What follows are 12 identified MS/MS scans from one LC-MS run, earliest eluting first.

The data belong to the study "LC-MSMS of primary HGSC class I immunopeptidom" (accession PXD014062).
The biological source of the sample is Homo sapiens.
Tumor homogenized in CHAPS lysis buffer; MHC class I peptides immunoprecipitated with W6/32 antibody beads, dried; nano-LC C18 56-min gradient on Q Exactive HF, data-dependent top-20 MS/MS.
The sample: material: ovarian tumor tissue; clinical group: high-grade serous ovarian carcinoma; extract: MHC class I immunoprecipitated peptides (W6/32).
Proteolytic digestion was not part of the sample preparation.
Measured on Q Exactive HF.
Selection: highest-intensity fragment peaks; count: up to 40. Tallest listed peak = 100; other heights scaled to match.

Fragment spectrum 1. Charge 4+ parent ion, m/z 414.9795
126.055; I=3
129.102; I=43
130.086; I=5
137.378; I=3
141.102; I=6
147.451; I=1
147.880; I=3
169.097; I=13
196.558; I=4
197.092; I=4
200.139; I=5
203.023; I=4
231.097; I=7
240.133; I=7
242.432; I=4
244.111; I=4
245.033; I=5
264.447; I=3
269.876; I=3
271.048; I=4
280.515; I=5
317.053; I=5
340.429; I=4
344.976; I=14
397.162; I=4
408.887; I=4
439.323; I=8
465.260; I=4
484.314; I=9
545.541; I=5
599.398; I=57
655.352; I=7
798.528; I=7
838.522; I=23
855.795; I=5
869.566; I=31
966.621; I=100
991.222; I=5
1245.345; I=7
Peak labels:
599.398 y(5)
798.528 y(7) +AK
869.566 y(8) +A
966.621 y(9) +P
231.097 b(2) +TE
129.102 y(1)-H2O
130.086 y(1)-NH3
200.139 y(2)-H2O
141.102 internal AP-CO
169.097 internal AP
240.133 internal APA
Assignment: TENSTSAPAAKPKRAK
Confidence: 0.90
Modifications: none; Monoisotopic mass: 1655.8955 Da; Precursor mass error: -4.0 ppm; Cleavages seen: 5 of 15; Measured neutral mass: 1655.889 Da

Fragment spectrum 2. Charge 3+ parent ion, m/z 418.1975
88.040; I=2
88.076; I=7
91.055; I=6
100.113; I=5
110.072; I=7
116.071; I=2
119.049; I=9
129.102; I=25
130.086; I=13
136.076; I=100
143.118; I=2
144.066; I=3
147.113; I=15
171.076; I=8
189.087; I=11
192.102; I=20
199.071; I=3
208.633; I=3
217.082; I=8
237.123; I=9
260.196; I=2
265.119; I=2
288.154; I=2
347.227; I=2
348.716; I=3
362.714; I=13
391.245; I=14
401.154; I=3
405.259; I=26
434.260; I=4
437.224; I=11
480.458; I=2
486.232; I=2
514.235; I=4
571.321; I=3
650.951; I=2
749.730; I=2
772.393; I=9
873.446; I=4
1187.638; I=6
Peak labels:
147.113 y(1) +K
260.196 y(2) +L
347.227 y(3) +S
434.260 y(4) +S
571.321 y(5) +H
772.393 y(7) +SN
873.446 y(8) +T
437.224 y(8)(2+)
265.119 b(2) +YT
129.102 y(1)-H2O
130.086 y(1)-NH3
486.232 y(9)-NH3(2+)
237.123 a(2)
171.076 internal TS-H2O
189.087 internal TS
199.071 internal TD-H2O
217.082 internal TD
288.154 internal SSL
88.040 D immonium
110.072 H immonium
136.076 Y immonium
Assignment: YTDTSNHSSLK
Confidence: 0.99
Modifications: none; Monoisotopic mass: 1251.5731 Da; Precursor mass error: -2.0 ppm; Cleavages seen: 8 of 10; Measured neutral mass: 1251.571 Da

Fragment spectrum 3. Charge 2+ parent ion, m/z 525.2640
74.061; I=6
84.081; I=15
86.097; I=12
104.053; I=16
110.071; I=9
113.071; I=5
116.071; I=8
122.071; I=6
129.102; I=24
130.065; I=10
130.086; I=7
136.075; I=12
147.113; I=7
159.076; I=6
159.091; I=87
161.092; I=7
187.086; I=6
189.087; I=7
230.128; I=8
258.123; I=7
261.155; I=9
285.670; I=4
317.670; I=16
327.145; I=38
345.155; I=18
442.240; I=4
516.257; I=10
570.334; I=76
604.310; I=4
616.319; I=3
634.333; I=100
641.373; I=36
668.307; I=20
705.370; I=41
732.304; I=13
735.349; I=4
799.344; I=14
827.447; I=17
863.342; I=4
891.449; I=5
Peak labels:
147.113 y(1) +K
634.333 y(5)
317.670 y(5)(2+)
705.370 y(6) +A
891.449 y(7) +W
159.076 b(2) +GT
345.155 b(3) +W
129.102 y(1)-H2O
130.086 y(1)-NH3
570.334 y(5)-CH4SO
616.319 y(5)-H2O
285.670 y(5)-CH4SO(2+)
641.373 y(6)-CH4SO
827.447 y(7)-CH4SO
327.145 b(3)-H2O
516.257 precursor-H2O(2+)
230.128 internal WA-CO
258.123 internal WA
74.061 T immonium
84.081 K-NH3 immonium
104.053 M immonium
159.091 W immonium
Assignment: GTWAPM[+15.9949]RSK
Confidence: 0.99
Modifications: oxidation on M6; Monoisotopic mass: 1048.5124 Da; Precursor mass error: +1.0 ppm; Cleavages seen: 4 of 8; Measured neutral mass: 1048.513 Da

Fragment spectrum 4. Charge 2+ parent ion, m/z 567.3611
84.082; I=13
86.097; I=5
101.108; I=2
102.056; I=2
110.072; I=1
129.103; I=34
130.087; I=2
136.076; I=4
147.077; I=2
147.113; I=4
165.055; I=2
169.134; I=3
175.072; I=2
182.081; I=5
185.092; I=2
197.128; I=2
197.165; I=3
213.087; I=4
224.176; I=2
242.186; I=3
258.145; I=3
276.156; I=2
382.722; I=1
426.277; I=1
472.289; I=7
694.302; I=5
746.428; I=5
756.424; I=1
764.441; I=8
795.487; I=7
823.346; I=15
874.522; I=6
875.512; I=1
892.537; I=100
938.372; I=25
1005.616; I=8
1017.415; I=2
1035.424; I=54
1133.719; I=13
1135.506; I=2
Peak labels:
147.113 y(1) +K
276.156 y(2) +E
795.487 y(6)
892.537 y(7) +P
1005.616 y(8) +L
242.186 b(2) +KL
129.103 y(1)-H2O
130.087 y(1)-NH3
258.145 y(2)-H2O
874.522 y(7)-H2O
875.512 y(7)-NH3
224.176 b(2)-H2O
101.108 a(1)
1133.719 precursor
746.428 internal PHRLIE
84.082 K-NH3 immonium
86.097 L/I immonium
102.056 E immonium
110.072 H immonium
Assignment: KLPHRLIEK
Confidence: 0.99
Modifications: none; Monoisotopic mass: 1132.7081 Da; Precursor mass error: -0.4 ppm; Cleavages seen: 5 of 8; Measured neutral mass: 1132.708 Da

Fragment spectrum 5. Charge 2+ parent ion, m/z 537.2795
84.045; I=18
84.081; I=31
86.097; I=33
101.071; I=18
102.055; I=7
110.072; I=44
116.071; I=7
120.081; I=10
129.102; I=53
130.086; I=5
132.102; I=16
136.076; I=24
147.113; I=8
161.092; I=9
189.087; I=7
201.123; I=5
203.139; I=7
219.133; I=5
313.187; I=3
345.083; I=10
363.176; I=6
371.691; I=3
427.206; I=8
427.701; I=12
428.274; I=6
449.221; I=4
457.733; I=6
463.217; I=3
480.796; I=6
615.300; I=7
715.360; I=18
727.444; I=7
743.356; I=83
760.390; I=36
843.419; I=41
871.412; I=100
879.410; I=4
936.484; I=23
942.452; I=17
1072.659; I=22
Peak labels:
132.102 y(1) +L
203.139 y(2) +A
936.484 y(8)
615.300 b(5)
743.356 b(6) +Q
871.412 b(7) +Q
942.452 b(8) +A
313.187 y(3)-H2O
363.176 b(6)-H2O(2+)
427.206 b(7)-H2O(2+)
427.701 b(7)-NH3(2+)
463.217 b(8)-NH3(2+)
715.360 a(6)
843.419 a(7)
84.045 Q-NH3 immonium
86.097 L/I immonium
101.071 Q immonium
110.072 H immonium
136.076 Y immonium
Assignment: HSRAYQQAL
Confidence: 0.99
Modifications: none; Monoisotopic mass: 1072.5414 Da; Precursor mass error: +2.8 ppm; Cleavages seen: 5 of 8; Measured neutral mass: 1072.544 Da

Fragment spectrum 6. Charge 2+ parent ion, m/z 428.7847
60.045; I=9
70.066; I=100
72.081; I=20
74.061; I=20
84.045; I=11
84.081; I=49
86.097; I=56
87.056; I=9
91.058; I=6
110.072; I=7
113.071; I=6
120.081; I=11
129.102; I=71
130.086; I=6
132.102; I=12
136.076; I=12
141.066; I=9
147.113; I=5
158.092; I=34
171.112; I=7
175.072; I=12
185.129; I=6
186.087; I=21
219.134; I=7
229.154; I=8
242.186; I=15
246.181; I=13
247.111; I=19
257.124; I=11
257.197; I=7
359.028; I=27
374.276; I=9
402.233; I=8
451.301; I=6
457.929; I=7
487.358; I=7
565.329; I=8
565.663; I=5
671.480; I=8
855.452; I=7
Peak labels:
246.181 y(2) +KV
374.276 y(3) +K
487.358 y(4) +L
671.480 y(6) +AI
186.087 b(2) +NA
257.124 b(3) +A
229.154 y(2)-NH3
87.056 a(1)
158.092 a(2)
72.081 V immonium
84.081 K-NH3 immonium
86.097 L/I immonium
Assignment: NAAILKKV
Confidence: 0.99
Modifications: none; Monoisotopic mass: 855.5542 Da; Precursor mass error: +0.8 ppm; Cleavages seen: 5 of 7; Measured neutral mass: 855.555 Da

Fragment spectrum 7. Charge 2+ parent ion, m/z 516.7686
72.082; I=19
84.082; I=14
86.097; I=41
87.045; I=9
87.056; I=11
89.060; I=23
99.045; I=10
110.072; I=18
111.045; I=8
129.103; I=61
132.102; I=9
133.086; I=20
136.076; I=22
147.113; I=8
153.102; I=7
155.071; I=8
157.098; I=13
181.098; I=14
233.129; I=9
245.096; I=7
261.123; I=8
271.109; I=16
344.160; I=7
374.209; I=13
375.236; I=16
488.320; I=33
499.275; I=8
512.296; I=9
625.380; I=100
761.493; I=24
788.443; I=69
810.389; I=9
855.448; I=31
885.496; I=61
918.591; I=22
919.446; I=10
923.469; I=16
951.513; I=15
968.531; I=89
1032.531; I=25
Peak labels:
132.102 y(1) +I
375.236 y(3) +RS
488.320 y(4) +I
625.380 y(5) +H
788.443 y(6) +Y
885.496 y(7) +P
245.096 b(2) +M[+15.9949]P
181.098 b(2)-CH4SO
344.160 b(3)-CH4SO
1032.531 precursor
233.129 internal PY-CO
261.123 internal PY
86.097 L/I immonium
110.072 H immonium
136.076 Y immonium
Assignment: M[+15.9949]PYHIRSI
Confidence: 0.99
Modifications: oxidation on M1; Monoisotopic mass: 1031.5222 Da; Precursor mass error: +0.4 ppm; Cleavages seen: 6 of 7; Measured neutral mass: 1031.523 Da

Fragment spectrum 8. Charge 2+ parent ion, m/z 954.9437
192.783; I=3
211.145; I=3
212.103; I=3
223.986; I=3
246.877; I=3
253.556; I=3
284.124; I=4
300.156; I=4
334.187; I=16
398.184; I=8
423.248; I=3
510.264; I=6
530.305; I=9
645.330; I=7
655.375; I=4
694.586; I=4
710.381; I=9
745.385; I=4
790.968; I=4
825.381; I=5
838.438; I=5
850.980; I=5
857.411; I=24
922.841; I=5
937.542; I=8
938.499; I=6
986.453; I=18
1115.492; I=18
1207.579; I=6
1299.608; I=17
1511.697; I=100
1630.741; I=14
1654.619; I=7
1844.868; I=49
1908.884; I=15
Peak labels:
530.305 y(4)
645.330 y(5) +D
857.411 y(7) +PD
986.453 y(8) +E
1115.492 y(9) +E
1299.608 y(11) +AL
1511.697 y(13) +PD
398.184 b(3) +LM[+15.9949]H
1630.741 y(14)-H2O
334.187 b(3)-CH4SO
1908.884 precursor
284.124 internal PDA
300.156 internal DAL
Assignment: LM[+15.9949]HPDALEEPDDQNRI
Confidence: 0.90
Modifications: oxidation on M2; Monoisotopic mass: 1907.8683 Da; Precursor mass error: +2.4 ppm; Cleavages seen: 7 of 15; Measured neutral mass: 1907.873 Da

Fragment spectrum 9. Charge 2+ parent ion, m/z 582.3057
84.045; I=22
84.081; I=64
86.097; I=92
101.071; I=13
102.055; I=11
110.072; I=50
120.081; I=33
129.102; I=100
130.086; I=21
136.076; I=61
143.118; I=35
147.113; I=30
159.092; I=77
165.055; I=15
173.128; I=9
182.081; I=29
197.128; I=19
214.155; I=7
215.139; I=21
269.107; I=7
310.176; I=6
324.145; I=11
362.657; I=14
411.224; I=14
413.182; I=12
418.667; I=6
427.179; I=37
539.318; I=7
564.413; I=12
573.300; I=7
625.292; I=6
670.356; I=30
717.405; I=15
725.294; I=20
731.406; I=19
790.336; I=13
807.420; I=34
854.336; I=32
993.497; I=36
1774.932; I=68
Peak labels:
147.113 y(1) +K
310.176 y(2) +Y
411.224 y(3) +T
539.318 y(4) +K
670.356 y(5) +M
807.420 y(6) +H
993.497 y(7) +W
625.292 b(5)
129.102 y(1)-H2O
130.086 y(1)-NH3
143.118 a(2)
573.300 precursor-H2O(2+)
269.107 internal HM
324.145 internal WH
84.081 K-NH3 immonium
86.097 L/I immonium
110.072 H immonium
136.076 Y immonium
159.092 W immonium
Assignment: GLWHMKTYK
Confidence: 0.99
Modifications: none; Monoisotopic mass: 1162.5957 Da; Precursor mass error: +1.0 ppm; Cleavages seen: 7 of 8; Measured neutral mass: 1162.597 Da

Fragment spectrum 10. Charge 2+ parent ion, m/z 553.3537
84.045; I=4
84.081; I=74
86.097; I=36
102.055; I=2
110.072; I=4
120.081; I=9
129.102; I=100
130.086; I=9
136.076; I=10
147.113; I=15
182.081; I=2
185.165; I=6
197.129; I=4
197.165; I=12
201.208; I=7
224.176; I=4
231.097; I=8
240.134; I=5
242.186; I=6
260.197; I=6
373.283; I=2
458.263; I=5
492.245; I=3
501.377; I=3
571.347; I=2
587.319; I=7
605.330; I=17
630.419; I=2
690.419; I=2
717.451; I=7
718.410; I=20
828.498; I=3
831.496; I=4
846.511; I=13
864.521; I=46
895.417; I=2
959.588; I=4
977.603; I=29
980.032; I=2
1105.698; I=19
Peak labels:
147.113 y(1) +K
260.197 y(2) +L
373.283 y(3) +L
501.377 y(4) +K
630.419 y(5) +E
717.451 y(6) +S
864.521 y(7) +F
977.603 y(8) +L
242.186 b(2) +KL
605.330 b(5) +FSE
846.511 b(7) +KL
959.588 b(8) +L
129.102 y(1)-H2O
130.086 y(1)-NH3
224.176 b(2)-H2O
587.319 b(5)-H2O
828.498 b(7)-H2O
1105.698 precursor
458.263 internal SEKL
492.245 internal FSEK
84.045 E-H2O immonium
84.081 K-NH3 immonium
86.097 L/I immonium
102.055 E immonium
120.081 F immonium
Assignment: KLFSEKLLK
Confidence: 0.99
Modifications: none; Monoisotopic mass: 1104.6907 Da; Precursor mass error: +2.0 ppm; Cleavages seen: 8 of 8; Measured neutral mass: 1104.693 Da

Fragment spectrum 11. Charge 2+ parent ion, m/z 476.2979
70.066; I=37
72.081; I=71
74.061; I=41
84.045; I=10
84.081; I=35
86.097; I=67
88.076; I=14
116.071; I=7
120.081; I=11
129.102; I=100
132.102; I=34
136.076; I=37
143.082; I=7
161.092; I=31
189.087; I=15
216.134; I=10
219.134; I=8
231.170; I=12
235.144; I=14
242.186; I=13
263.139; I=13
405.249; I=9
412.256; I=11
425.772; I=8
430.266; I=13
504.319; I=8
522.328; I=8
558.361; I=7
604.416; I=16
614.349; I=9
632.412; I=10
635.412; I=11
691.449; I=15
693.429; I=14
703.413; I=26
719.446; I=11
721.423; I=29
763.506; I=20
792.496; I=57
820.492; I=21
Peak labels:
132.102 y(1) +L
231.170 y(2) +V
522.328 y(4) +KY
635.412 y(5) +L
763.506 y(6) +K
425.772 y(7)(2+) +S
189.087 b(2) +TS
430.266 b(4) +KL
558.361 b(5) +K
721.423 b(6) +Y
820.492 b(7) +V
504.319 y(4)-H2O
412.256 b(4)-H2O
703.413 b(6)-H2O
74.061 a(1)
161.092 a(2)
693.429 a(6)
792.496 a(7)
216.134 internal SK
235.144 internal YV-CO
242.186 internal KL
263.139 internal YV
405.249 internal LKY
72.081 V immonium
84.081 K-NH3 immonium
86.097 L/I immonium
136.076 Y immonium
Assignment: TSKLKYVL
Confidence: 0.99
Modifications: none; Monoisotopic mass: 950.5801 Da; Precursor mass error: +1.2 ppm; Cleavages seen: 7 of 7; Measured neutral mass: 950.581 Da

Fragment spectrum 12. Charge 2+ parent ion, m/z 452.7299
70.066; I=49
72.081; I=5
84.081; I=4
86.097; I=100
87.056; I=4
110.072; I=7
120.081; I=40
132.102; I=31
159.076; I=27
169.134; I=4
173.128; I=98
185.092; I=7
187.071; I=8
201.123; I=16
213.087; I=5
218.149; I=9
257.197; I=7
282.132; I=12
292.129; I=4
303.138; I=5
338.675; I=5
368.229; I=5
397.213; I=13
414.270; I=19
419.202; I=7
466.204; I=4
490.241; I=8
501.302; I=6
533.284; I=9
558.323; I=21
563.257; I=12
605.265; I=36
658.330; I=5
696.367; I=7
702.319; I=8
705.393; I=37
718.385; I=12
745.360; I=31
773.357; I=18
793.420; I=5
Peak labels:
132.102 y(1) +I
718.385 y(6)
187.071 b(2) +DA
490.241 b(4) +FR
605.265 b(5) +D
303.138 b(5)(2+)
702.319 b(6) +P
773.357 b(7) +A
159.076 a(2)
745.360 a(7)
185.092 internal DP-CO
213.087 internal DP
419.202 internal FRD
70.066 P immonium
86.097 L/I immonium
120.081 F immonium
Assignment: DAFRDPAI
Confidence: 0.99
Modifications: none; Monoisotopic mass: 903.4450 Da; Precursor mass error: +0.2 ppm; Cleavages seen: 5 of 7; Measured neutral mass: 903.445 Da